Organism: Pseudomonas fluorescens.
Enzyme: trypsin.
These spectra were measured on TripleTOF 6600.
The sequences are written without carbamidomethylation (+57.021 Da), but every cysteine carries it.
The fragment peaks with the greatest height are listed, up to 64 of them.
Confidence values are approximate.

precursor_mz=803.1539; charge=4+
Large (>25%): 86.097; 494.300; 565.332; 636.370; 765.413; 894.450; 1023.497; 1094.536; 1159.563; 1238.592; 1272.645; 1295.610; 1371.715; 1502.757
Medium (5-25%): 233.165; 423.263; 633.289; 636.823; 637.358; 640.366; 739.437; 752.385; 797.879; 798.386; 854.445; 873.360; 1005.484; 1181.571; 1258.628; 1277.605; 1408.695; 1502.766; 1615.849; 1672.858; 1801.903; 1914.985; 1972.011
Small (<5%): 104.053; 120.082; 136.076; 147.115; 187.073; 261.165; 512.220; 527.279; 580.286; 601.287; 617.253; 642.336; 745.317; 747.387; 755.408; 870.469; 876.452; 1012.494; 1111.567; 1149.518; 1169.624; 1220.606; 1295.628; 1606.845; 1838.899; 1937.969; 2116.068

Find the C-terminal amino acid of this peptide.
That is lysine (K).

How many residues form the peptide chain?
30 residues long.

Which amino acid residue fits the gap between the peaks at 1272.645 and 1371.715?
Here the gap is 99.070, a match for valine (V) with its residue mass of 99.068.

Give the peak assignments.
y1 (147.115); y3 (423.263); y4 (494.300); y5 (565.332); y6 (636.370); y7 (765.413); y8 (894.450); y9 (1023.497); y10 (1094.536); y11 (1181.571); y12 (1238.592); y13 (1295.610); y14 (1408.695); y16 2+ (797.879); y18 (1838.899); y19 (1937.969); b5 (633.289); b10 (1159.563); b10 2+ (580.286); b11 (1272.645); b11 2+ (636.823); b12 (1371.715); b13 (1502.757); b14 (1615.849); b15 (1672.858); b16 (1801.903); b17 (1914.985); b18 (1972.011); b20 (2116.068); y8-H2O (876.452); y9-H2O (1005.484); y13-H2O (1277.605); a2 (233.165); internal-GE (187.073); internal-PKTEA (527.279); internal-PKTEAI (640.366); immonium L/I (86.097); immonium M (104.053); immonium F (120.082); immonium Y (136.076); y16 2+ isotope (798.386)

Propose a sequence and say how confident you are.
LFQEDPKTEAIVMIGEIGGSAEEEAAAYIK
Posterior probability: 99%